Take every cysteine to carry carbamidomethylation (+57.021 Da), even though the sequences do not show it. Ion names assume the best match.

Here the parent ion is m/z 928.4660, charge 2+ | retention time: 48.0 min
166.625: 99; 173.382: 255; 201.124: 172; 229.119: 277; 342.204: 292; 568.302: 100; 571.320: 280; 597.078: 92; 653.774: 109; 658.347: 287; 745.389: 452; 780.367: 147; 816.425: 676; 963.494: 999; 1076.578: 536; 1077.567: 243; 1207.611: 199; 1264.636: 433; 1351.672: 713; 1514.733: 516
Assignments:
* 201.124 = a_2
* 229.119 = b_2
* 342.204 = b_3
* 571.320 = y_5
* 658.347 = y_6
* 745.389 = y_7
* 780.367 = b_7
* 816.425 = y_8
* 963.494 = y_9
* 1076.578 = y_10
* 1207.611 = y_11
* 1264.636 = y_12
* 1351.672 = y_13
* 1514.733 = y_14
Leading candidate: DLIYSGMLFASSPEGLR, probability 99%
Mods: none
Calculated monoisotopic mass: 1854.9186 Da
Cleavages seen: 11 of 16
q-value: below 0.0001
From protein: DNA polymerase III subunit beta (dnaN, A0A0D8FT37)
Protein positions: 146-162
Measured neutral mass: 1854.917 Da

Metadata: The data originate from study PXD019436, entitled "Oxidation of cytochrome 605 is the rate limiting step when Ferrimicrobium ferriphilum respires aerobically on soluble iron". In terms of species, the sample is from Ferrimicrobium acidiphilum DSM 19497. Recorded for this sample: strain: DSM 19497; material: cells. Digest: trypsin. Setup: Orbitrap Fusion, HCD.